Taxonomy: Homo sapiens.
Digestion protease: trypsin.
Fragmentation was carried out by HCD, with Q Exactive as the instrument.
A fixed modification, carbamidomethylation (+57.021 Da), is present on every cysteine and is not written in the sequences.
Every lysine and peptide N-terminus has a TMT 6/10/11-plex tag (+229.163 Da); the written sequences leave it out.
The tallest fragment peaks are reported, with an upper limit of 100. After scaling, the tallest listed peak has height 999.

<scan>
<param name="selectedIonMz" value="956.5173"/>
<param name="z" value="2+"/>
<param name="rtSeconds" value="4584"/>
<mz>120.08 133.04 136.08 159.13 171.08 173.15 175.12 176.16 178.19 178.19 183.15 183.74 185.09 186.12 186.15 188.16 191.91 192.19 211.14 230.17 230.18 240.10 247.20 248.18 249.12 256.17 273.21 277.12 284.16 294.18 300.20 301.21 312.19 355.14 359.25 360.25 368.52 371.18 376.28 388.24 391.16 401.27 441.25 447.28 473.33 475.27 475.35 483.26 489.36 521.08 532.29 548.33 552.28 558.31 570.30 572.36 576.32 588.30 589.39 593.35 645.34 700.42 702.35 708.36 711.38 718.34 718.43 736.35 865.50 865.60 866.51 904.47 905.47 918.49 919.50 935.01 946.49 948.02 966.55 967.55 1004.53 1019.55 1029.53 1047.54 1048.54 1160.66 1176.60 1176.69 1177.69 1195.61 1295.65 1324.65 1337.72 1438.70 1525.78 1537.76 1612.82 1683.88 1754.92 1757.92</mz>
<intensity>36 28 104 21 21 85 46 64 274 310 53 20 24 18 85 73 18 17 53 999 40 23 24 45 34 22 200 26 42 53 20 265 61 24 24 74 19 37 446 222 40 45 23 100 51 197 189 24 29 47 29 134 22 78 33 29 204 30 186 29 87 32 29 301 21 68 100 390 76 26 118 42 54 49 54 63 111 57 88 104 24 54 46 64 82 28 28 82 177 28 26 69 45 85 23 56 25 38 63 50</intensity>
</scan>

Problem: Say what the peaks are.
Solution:
120.08	imm F
133.04	imm C(cam)
230.17	cleaved tag
273.21	a1
294.18	PLT-H2O internal
301.21	b1
312.19	PLT internal
359.25	y1-NH3
360.25	a2
371.18	CPL internal
376.28	y1
388.24	b2
391.16	FEN internal
447.28	a3
475.27	b3
475.35	y2
548.33	a4
558.31	b4-H2O
572.36	y3-NH3
576.32	b4
588.30	PLTFE internal
589.39	y3
700.42	y4-H2O
702.35	PLTFEN internal
708.36	a5
718.34	b5-H2O
718.43	y4
736.35	b5
865.50	y5
918.49	a7
919.50	a7 isotope
946.49	b7
966.55	y6
967.55	y6 isotope
1029.53	b8-H2O
1047.54	b8
1048.54	b8 isotope
1176.60	b9-H2O
1176.69	y8

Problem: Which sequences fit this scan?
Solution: ASSTCPLTFENVK [99%]

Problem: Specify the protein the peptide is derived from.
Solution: Short/branched chain specific acyl-CoA dehydrogenase, mitochondrial (ACADSB, P45954), residues 257 to 269.

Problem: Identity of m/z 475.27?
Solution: Peak m/z 475.27 -> b3: the first 3 residues (ASS), charge 1+.